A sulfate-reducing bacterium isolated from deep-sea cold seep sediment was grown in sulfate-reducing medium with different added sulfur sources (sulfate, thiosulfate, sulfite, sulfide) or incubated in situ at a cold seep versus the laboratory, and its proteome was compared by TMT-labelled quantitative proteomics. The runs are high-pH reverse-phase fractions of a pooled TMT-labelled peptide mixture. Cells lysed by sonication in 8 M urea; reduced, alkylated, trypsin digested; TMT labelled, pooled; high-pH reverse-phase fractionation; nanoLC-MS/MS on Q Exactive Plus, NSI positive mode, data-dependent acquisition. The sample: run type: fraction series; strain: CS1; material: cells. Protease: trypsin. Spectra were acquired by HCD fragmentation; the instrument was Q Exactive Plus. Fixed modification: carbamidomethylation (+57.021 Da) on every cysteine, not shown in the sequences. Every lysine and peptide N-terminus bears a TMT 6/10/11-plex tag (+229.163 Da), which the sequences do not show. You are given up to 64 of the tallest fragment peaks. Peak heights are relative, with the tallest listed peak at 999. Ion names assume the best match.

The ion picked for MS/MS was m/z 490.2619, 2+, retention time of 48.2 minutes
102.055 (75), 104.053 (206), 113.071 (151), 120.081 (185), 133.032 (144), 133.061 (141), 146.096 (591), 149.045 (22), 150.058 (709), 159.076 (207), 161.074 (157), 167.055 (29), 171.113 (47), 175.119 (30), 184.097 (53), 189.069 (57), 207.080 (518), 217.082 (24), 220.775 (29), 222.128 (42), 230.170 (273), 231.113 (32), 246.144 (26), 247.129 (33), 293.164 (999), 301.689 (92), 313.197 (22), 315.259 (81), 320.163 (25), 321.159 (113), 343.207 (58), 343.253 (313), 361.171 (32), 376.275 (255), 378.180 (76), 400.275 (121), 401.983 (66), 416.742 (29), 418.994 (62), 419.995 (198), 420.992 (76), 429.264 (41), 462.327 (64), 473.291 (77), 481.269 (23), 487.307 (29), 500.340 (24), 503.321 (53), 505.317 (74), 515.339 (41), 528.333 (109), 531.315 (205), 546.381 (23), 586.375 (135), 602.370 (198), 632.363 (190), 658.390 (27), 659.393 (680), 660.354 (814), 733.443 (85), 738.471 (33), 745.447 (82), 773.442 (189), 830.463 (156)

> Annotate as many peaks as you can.
102.055 -> imm(E) | 104.053 -> imm(M) | 150.058 -> y1+ | 189.069 -> y2-H2O+ | 207.080 -> y2+ | 230.170 -> cleaved tag | 315.259 -> a1+ | 320.163 -> y3+ | 343.253 -> b1+ | 400.275 -> b2+ | 503.321 -> a3+ | 531.315 -> b3+ | 632.363 -> a4+ | 660.354 -> b4+ | 745.447 -> a5+ | 773.442 -> b5+ | 830.463 -> b6+

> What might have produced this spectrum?
IGMELGM (prob. 98%)

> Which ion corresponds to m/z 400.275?
The peak at m/z 400.275 belongs to b2+, i.e. the first 2 residues (IG), charge 1+.

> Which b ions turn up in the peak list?
b1, b2, b3, b4, b5 and b6.